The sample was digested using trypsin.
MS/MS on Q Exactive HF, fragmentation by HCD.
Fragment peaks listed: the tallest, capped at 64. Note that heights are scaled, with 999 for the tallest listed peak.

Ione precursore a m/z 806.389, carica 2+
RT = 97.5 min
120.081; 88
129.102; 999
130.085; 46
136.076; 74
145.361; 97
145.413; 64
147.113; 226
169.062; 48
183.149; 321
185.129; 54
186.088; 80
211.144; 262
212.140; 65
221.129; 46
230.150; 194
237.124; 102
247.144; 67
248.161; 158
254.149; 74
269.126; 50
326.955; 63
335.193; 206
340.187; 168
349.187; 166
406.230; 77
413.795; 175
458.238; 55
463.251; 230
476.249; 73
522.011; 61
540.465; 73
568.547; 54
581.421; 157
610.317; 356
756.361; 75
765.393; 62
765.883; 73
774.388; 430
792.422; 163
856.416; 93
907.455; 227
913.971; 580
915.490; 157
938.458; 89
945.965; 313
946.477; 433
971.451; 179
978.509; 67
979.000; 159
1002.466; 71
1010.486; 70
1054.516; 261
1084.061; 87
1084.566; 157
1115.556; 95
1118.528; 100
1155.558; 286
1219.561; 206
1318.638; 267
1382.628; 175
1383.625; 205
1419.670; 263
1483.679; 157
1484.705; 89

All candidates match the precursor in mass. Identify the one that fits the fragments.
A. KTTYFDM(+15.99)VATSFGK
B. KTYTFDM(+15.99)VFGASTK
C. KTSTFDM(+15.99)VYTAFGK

Final answer: B, KTYTFDM(+15.99)VFGASTK. How many b and y ions match? 10 for A, 15 for B and 4 for C.

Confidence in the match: confident, 99%
Annotation:
* 120.081 = Imm-F
* 129.102 = y1-H2O
* 130.085 = y1-NH3
* 136.076 = Imm-Y
* 147.113 = y1
* 212.140 = b2-H2O
* 230.150 = b2
* 248.161 = y2
* 335.193 = y3
* 406.230 = y4
* 463.251 = y5
* 476.249 = b4-H2O
* 610.317 = y6
* 756.361 = b6
* 774.388 = parent-CH4SO(2+)
* 792.422 = y8-CH4SO
* 856.416 = y8
* 907.455 = y9-CH4SO
* 938.458 = b8-CH4SO
* 971.451 = y9
* 1002.466 = b8
* 1054.516 = y10-CH4SO
* 1118.528 = y10
* 1219.561 = y11
* 1318.638 = y12-CH4SO
* 1382.628 = y12
* 1383.625 = y12 isotope
* 1483.679 = y13